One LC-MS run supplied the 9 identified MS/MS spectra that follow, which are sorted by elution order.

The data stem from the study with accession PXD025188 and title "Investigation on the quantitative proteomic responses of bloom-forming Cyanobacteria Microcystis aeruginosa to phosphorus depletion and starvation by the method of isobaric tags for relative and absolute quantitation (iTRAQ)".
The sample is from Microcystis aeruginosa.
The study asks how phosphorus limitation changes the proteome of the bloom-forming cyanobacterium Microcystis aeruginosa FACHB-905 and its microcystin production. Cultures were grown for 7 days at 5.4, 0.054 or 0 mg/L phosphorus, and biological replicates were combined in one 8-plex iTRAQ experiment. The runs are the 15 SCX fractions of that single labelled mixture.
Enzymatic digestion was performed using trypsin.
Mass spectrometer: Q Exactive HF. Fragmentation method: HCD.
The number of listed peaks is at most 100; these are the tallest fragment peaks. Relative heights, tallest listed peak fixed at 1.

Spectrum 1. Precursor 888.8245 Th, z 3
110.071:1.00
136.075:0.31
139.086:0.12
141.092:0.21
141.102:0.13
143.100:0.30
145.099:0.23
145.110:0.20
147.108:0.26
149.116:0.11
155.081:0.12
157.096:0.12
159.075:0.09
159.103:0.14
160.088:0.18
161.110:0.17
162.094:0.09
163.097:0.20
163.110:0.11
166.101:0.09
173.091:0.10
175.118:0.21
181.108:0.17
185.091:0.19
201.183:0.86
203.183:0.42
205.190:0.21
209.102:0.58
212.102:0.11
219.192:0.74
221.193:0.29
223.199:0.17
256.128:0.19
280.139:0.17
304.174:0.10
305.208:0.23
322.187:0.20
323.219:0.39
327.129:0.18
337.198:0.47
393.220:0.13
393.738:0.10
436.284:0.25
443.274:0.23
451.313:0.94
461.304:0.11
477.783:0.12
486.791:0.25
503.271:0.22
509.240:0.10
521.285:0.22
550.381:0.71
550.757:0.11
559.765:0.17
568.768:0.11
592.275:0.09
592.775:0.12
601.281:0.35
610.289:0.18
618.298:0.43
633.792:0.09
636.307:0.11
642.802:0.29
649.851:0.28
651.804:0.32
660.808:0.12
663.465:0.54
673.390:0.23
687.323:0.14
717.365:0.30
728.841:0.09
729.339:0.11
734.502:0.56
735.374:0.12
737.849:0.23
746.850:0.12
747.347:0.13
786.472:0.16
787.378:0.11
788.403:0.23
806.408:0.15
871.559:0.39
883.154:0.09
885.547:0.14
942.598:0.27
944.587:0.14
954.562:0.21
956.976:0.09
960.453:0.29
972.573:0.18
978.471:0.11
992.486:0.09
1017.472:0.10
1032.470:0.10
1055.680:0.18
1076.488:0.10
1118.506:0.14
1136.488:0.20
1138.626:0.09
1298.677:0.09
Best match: (itraq8)-TN(deam)DVAGDGTTTATVLAHAIVK(itraq8) - 98%
Mods: an iTRAQ 8-plex tag on the N-terminus, deamidation on N2 and an iTRAQ 8-plex tag on K21; Chemical formula: C101[13C]14H194N30[15N]2O39; Backbone bonds with an ion: 12 of 20; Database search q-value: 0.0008
Labelled peaks: [(110.071, "Imm-H"), (280.139, "AHA internal"), (305.208, "cleaved tag"), (322.187, "LAH internal"), (393.220, "LAHA internal"), (436.284, "y5++"), (451.313, "y1"), (503.271, "b2-H2O"), (521.285, "b2"), (550.381, "y2"), (618.298, "b3-H2O"), (636.307, "b3"), (663.465, "y3"), (717.365, "b4-H2O"), (734.502, "y4"), (735.374, "b4"), (788.403, "b5-H2O"), (806.408, "b5"), (871.559, "y5"), (883.154, "precursor-NH3+++"), (942.598, "y6"), (956.976, "b17-H2O++"), (960.453, "b7-H2O"), (978.471, "b7"), (992.486, "b18-H2O++"), (1017.472, "b8-H2O"), (1055.680, "y7"), (1118.506, "b9-H2O")]

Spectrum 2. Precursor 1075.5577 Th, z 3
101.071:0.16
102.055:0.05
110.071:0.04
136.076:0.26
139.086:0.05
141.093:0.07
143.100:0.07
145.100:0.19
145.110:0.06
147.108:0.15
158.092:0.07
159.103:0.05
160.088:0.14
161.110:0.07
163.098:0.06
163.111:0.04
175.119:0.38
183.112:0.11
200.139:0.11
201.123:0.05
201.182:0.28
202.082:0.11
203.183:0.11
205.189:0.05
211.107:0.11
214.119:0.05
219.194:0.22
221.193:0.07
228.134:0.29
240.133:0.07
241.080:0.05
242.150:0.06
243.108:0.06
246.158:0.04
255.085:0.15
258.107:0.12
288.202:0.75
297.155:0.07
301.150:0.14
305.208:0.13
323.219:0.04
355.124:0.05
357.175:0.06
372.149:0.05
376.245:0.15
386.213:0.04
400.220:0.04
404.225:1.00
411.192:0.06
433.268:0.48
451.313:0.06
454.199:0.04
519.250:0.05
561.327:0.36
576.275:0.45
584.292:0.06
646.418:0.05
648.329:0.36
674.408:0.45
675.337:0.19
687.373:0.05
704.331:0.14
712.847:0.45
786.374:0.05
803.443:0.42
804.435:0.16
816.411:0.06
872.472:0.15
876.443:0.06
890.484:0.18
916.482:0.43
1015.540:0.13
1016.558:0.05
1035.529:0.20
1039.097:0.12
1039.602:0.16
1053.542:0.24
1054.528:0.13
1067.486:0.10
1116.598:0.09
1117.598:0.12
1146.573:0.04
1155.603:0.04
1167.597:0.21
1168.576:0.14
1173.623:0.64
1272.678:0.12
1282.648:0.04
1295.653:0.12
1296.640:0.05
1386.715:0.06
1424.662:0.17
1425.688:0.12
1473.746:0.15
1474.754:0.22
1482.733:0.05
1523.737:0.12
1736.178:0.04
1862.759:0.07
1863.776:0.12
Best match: (itraq8)-QQIESYNQEVQVSNVGTVLQVGDGTAR with an M+1 precursor - 98%
Mods: an iTRAQ 8-plex tag on the N-terminus; Chemical formula: C129[13C]7H223N40[15N]O49; Backbone bonds with an ion: 22 of 26; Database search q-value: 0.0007
Labelled peaks: [(101.071, "Imm-Q"), (102.055, "Imm-E"), (136.076, "Imm-Y"), (158.092, "y1-NH3"), (175.119, "y1"), (183.112, "TV-H2O internal"), (200.139, "VQ-CO internal"), (201.123, "TV internal"), (202.082, "SN internal"), (214.119, "NV internal"), (228.134, "VQ internal"), (242.150, "QI internal"), (243.108, "NQ internal"), (246.158, "y2"), (258.107, "QE internal"), (301.150, "VSN internal"), (357.175, "QEV internal"), (372.149, "NQE internal"), (386.213, "y4-H2O"), (400.220, "VSNV internal"), (404.225, "y4"), (433.268, "b1"), (519.250, "y5"), (561.327, "b2"), (576.275, "y6"), (646.418, "a3"), (674.408, "b3"), (675.337, "y7"), (786.374, "y8-NH3"), (803.443, "b4"), (872.472, "b5-H2O"), (890.484, "b5"), (916.482, "y9"), (1015.540, "y10"), (1035.529, "b6-H2O"), (1053.542, "b6"), (1116.598, "y11"), (1117.598, "y11 M+1"), (1155.603, "y12-H2O"), (1167.597, "b7"), (1173.623, "y12"), (1272.678, "y13"), (1295.653, "b8"), (1386.715, "y14"), (1473.746, "y15"), (1474.754, "y15 M+1"), (1523.737, "b10")]

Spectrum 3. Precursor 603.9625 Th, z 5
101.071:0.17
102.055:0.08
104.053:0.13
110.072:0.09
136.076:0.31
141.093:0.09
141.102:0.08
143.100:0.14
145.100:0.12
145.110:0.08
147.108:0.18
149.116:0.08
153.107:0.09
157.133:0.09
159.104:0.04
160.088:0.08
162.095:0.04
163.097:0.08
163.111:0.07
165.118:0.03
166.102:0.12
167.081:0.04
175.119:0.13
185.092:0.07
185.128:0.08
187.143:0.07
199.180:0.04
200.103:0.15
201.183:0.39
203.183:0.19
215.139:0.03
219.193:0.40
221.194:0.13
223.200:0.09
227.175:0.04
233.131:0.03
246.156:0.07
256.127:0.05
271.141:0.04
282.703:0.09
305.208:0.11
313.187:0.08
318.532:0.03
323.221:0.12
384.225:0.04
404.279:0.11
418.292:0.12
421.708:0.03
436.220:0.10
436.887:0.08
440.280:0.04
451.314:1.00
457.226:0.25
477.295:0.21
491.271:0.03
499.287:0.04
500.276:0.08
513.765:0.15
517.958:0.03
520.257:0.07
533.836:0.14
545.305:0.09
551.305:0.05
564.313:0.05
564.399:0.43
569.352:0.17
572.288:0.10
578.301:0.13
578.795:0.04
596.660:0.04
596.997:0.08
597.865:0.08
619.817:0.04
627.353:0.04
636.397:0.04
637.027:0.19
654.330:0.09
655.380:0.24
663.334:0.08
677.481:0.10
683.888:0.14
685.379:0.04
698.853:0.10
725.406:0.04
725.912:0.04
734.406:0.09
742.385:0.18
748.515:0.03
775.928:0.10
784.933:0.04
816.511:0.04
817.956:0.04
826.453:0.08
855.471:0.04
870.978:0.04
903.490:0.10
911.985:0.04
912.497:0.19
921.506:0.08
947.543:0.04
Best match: (itraq8)-TK(itraq8)DLAGDGTTTATIIAQALIK(itraq8) with an M+1 precursor - 98%
Mods: an iTRAQ 8-plex tag on the N-terminus, an iTRAQ 8-plex tag on K2 and an iTRAQ 8-plex tag on K21; Chemical formula: C112[13C]21H232N33[15N]3O41; Backbone bonds with an ion: 14 of 20; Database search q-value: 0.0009
Labelled peaks: [(101.071, "Imm-Q"), (271.141, "AQA internal"), (282.703, "y2++"), (313.187, "IAQ internal"), (451.314, "y1"), (477.295, "b3++"), (533.836, "b4++"), (564.399, "y2"), (569.352, "b5++"), (597.865, "b6++"), (655.380, "b7++"), (677.481, "y3"), (683.888, "b8++"), (725.406, "b9-H2O++"), (725.912, "b9-H2O++ M+1"), (734.406, "b9++"), (748.515, "y4"), (775.928, "b10-H2O++"), (784.933, "b10++"), (826.453, "b11-H2O++"), (870.978, "b12++"), (912.497, "b13-H2O++"), (921.506, "b13++")]

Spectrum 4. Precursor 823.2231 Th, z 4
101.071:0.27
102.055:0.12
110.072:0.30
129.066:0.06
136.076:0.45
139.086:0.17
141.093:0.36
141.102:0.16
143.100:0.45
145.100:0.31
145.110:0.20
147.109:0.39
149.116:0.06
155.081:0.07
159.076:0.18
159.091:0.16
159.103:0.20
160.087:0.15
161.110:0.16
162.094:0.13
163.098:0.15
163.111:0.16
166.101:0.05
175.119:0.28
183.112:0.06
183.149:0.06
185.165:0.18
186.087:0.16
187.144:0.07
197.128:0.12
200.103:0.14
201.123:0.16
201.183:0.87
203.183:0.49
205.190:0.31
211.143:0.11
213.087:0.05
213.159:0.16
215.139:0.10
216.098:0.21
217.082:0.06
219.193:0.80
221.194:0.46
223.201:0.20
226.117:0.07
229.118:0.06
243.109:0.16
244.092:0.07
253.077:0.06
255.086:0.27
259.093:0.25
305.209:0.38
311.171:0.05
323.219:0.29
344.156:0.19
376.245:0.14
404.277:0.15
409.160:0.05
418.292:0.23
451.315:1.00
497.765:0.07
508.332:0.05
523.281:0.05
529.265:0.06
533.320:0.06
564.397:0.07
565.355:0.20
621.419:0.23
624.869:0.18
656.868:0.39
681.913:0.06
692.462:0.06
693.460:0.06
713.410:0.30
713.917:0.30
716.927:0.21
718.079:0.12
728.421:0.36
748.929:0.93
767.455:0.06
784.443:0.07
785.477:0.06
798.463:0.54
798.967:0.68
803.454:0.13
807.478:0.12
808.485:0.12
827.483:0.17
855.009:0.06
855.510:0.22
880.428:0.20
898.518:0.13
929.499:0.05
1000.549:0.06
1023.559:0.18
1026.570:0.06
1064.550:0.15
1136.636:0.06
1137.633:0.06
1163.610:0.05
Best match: (itraq8)-K(itraq8)AM(ox)LEDIAVLTGGQVISEDAGLK(itraq8) with an M+3 precursor - 98%
Mods: an iTRAQ 8-plex tag on the N-terminus, an iTRAQ 8-plex tag on K1, oxidation on M3 and an iTRAQ 8-plex tag on K23; Chemical formula: C123[13C]21H248N35[15N]3O45S; Backbone bonds with an ion: 13 of 22; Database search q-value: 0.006
Labelled peaks: [(101.071, "Imm-Q"), (102.055, "Imm-E"), (305.209, "cleaved tag"), (451.315, "y1"), (564.397, "y2"), (621.419, "y3"), (656.868, "b6++"), (692.462, "y4"), (693.460, "y4 M+1"), (713.410, "b7++"), (713.917, "b7++ M+1"), (748.929, "b8++"), (798.463, "b9++"), (798.967, "b9++ M+1"), (807.478, "y5"), (808.485, "y5 M+1"), (855.009, "b10++"), (855.510, "b10++ M+1"), (1023.559, "y7"), (1026.570, "b14++"), (1136.636, "y8"), (1137.633, "y8 M+1")]

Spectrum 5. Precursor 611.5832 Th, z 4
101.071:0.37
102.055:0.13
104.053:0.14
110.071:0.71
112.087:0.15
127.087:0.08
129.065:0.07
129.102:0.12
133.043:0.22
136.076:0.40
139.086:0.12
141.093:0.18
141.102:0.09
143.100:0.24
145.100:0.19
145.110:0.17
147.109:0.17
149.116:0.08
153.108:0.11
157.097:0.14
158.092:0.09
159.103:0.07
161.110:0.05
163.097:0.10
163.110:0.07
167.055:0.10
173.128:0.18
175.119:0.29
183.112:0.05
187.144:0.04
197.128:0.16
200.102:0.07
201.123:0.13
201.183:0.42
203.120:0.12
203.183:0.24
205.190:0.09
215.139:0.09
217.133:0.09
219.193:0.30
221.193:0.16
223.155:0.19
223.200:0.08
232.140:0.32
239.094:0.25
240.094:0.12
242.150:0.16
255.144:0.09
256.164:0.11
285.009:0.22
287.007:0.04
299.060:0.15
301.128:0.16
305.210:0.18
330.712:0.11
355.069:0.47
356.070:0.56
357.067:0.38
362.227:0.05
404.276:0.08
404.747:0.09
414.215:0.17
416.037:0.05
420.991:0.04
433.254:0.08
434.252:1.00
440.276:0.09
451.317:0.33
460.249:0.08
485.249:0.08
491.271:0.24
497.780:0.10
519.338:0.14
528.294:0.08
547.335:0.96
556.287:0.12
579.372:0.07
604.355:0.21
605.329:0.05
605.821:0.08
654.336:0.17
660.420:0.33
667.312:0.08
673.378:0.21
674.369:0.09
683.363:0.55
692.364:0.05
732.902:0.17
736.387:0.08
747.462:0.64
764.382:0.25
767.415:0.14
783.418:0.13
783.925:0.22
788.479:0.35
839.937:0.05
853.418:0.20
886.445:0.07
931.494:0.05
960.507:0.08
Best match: (itraq8)-EIGC(cam)LTVGVVTRPFTFEGR with an M+1 precursor - 99%
Mods: an iTRAQ 8-plex tag on the N-terminus and carbamidomethylation on C4; Chemical formula: C102[13C]7H176N29[15N]O31S; Backbone bonds with an ion: 11 of 18; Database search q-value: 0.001
Labelled peaks: [(102.055, "Imm-E"), (112.087, "Imm-R-NH3"), (133.043, "Imm-C(cam)"), (158.092, "y1-NH3"), (175.119, "y1"), (232.140, "y2"), (256.164, "VGV internal"), (305.210, "cleaved tag"), (434.252, "b1"), (519.338, "a2"), (547.335, "b2"), (604.355, "b3"), (605.329, "y10++"), (674.369, "y12-H2O++"), (683.363, "y12++"), (732.902, "y13++"), (736.387, "a4"), (764.382, "b4"), (783.418, "y14++"), (783.925, "y14++ M+1"), (853.418, "y7"), (960.507, "b6-H2O")]

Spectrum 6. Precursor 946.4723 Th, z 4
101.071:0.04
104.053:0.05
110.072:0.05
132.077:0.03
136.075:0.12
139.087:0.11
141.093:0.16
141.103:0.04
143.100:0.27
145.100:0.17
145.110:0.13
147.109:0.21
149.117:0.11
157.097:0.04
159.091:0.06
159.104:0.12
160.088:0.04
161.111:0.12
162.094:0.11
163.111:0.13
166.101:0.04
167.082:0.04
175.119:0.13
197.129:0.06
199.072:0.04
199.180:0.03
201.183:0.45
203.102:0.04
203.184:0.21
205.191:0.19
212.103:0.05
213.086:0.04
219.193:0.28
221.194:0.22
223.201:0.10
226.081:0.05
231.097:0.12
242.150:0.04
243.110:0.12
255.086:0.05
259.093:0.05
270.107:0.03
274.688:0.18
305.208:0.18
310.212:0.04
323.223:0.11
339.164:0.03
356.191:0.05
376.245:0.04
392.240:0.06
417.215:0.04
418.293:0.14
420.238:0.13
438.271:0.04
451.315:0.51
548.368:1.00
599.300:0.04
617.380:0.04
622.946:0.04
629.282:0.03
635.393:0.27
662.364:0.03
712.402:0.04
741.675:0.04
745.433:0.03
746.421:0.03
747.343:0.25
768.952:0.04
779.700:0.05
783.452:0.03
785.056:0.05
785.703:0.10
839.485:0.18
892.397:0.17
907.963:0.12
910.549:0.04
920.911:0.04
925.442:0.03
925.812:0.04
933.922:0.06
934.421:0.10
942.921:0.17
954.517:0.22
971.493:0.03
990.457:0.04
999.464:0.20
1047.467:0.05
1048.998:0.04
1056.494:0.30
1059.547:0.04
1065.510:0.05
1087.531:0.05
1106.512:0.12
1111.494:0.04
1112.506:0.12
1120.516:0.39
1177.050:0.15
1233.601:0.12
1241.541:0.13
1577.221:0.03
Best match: (itraq8)-SSGSGTSGSNDEREQTLNQLLTEMDGFSPK(itraq8) with an M+2 precursor - 99%
Mods: an iTRAQ 8-plex tag on the N-terminus and an iTRAQ 8-plex tag on K30; Chemical formula: C142[13C]14H254N44[15N]2O60S; Backbone bonds with an ion: 15 of 29; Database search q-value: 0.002
Labelled peaks: [(101.071, "Imm-Q"), (104.053, "Imm-M"), (274.688, "y2++"), (356.191, "LNQ internal"), (392.240, "b1"), (451.315, "y1"), (548.368, "y2"), (599.300, "y8-NH3++"), (617.380, "y3-H2O"), (635.393, "y3"), (839.485, "y5"), (892.397, "b15++"), (925.442, "b8"), (933.922, "b16-H2O++"), (934.421, "b16-NH3++"), (942.921, "b16++"), (954.517, "y6"), (990.457, "b17-H2O++"), (999.464, "b17++"), (1047.467, "b18-H2O++"), (1056.494, "b18++"), (1111.494, "b19-H2O++"), (1120.516, "b19++"), (1177.050, "b20++"), (1233.601, "b21++"), (1241.541, "b11")]

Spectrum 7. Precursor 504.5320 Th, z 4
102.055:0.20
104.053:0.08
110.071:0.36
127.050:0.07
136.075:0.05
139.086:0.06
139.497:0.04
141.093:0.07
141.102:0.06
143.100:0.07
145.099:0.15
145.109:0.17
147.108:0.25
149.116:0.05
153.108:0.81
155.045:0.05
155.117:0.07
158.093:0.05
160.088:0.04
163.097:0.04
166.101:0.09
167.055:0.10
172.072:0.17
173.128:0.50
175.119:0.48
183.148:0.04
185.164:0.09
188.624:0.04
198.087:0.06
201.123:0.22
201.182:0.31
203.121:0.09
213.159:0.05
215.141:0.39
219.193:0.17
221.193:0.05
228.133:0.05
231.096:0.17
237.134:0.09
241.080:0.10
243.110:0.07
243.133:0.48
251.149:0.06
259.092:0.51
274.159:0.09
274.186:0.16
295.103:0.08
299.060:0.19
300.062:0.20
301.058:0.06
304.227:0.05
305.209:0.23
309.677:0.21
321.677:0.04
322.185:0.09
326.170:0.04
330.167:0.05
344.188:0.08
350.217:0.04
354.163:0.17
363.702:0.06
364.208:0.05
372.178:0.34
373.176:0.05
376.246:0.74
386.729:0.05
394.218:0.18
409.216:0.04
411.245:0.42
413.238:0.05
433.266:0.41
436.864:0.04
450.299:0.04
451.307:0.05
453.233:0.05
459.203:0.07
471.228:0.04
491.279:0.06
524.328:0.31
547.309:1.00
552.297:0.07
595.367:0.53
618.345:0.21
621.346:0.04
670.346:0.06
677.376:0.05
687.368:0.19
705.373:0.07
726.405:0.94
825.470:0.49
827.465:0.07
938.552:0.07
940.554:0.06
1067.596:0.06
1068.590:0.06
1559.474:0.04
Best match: (itraq8)-AGNASLEELVMALHVR with an M+1 precursor - 99%
Mods: an iTRAQ 8-plex tag on the N-terminus; Chemical formula: C80[13C]7H148N25[15N]O26S; Backbone bonds with an ion: 14 of 15; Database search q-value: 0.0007
Labelled peaks: [(102.055, "Imm-E"), (104.053, "Imm-M"), (110.071, "Imm-H"), (158.093, "y1-NH3"), (172.072, "GN internal"), (173.128, "SL-CO internal"), (175.119, "y1"), (185.164, "LV-CO internal"), (201.123, "SL internal"), (213.159, "LV internal"), (231.096, "EE-CO internal"), (237.134, "HV internal"), (241.080, "EE-H2O internal"), (243.133, "LE internal"), (251.149, "LH internal"), (259.092, "EE internal"), (274.186, "y2"), (305.209, "cleaved tag"), (322.185, "ALH internal"), (350.217, "LHV internal"), (363.702, "y6++"), (376.246, "b1"), (394.218, "y3-NH3"), (411.245, "y3"), (413.238, "y7++"), (433.266, "b2"), (459.203, "SLEE internal"), (524.328, "y4"), (547.309, "b3"), (595.367, "y5"), (618.345, "b4"), (687.368, "b5-H2O"), (705.373, "b5"), (726.405, "y6"), (825.470, "y7"), (938.552, "y8"), (1067.596, "y9"), (1068.590, "y9 M+1")]

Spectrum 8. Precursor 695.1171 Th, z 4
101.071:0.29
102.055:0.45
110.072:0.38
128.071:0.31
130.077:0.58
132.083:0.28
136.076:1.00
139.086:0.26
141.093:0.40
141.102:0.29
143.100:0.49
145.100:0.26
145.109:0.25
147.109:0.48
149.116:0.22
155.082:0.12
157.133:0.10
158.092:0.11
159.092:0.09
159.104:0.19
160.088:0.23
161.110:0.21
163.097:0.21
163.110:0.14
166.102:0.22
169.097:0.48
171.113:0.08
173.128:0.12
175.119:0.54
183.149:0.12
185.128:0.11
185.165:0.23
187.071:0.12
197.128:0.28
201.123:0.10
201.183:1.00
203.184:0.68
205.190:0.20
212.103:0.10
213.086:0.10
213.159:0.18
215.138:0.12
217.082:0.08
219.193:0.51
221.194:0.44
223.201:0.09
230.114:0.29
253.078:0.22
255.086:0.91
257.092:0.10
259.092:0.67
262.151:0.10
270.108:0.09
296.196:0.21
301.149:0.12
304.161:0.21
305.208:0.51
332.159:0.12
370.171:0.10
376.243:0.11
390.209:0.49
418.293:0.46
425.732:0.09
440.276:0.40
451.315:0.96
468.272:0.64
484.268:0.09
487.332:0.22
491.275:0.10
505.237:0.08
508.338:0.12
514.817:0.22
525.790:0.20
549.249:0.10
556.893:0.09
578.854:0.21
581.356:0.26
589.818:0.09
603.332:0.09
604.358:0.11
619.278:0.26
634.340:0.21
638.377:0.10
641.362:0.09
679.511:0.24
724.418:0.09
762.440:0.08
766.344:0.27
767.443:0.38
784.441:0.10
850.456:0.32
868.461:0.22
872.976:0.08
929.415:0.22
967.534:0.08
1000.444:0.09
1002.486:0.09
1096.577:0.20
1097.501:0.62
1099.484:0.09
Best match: (itraq8)-YLGETVTQAVITVPAYFNDSQR with an M+1 precursor - 99%
Mods: an iTRAQ 8-plex tag on the N-terminus; Chemical formula: C118[13C]7H194N31[15N]O39; Backbone bonds with an ion: 13 of 21; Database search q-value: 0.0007
Labelled peaks: [(101.071, "Imm-Q"), (102.055, "Imm-E"), (136.076, "Imm-Y"), (158.092, "y1-NH3"), (175.119, "y1"), (301.149, "TQA internal"), (332.159, "PAY internal"), (390.209, "y3"), (440.276, "a1"), (468.272, "b1"), (505.237, "y4"), (549.249, "y9++"), (581.356, "b2"), (619.278, "y5"), (638.377, "b3"), (766.344, "y6"), (850.456, "b5-H2O"), (868.461, "b5"), (929.415, "y7"), (967.534, "b6"), (1000.444, "y8"), (1097.501, "y9")]

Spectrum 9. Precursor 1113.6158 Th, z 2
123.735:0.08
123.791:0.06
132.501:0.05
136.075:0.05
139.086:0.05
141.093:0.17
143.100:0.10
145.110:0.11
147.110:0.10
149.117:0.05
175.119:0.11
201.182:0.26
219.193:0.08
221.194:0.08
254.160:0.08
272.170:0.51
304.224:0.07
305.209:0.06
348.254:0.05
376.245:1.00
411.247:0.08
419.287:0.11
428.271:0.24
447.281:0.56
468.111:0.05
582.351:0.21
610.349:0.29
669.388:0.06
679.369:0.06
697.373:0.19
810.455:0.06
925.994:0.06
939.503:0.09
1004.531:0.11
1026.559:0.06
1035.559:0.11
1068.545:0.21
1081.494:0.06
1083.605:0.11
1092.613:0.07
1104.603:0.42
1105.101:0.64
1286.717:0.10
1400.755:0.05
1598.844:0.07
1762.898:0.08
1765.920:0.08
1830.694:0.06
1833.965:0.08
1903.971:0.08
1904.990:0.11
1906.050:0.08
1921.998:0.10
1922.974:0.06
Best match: (itraq8)-AAYSLEEFVQILERPR with an M+1 precursor - 99%
Mods: an iTRAQ 8-plex tag on the N-terminus; Chemical formula: C94[13C]7H161N26[15N]O29; Backbone bonds with an ion: 10 of 15; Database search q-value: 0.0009
Labelled peaks: [(136.075, "Imm-Y"), (175.119, "y1"), (254.160, "y2-H2O"), (272.170, "y2"), (305.209, "cleaved tag"), (348.254, "a1"), (376.245, "b1"), (411.247, "y3-NH3"), (419.287, "a2"), (428.271, "y3"), (447.281, "b2"), (582.351, "a3"), (610.349, "b3"), (669.388, "a4"), (679.369, "b4-H2O"), (697.373, "b4"), (810.455, "b5"), (939.503, "b6"), (1068.545, "b7"), (1104.603, "precursor-NH3++"), (1105.101, "precursor-NH3++ M+1"), (1286.717, "y10"), (1598.844, "y13-NH3")]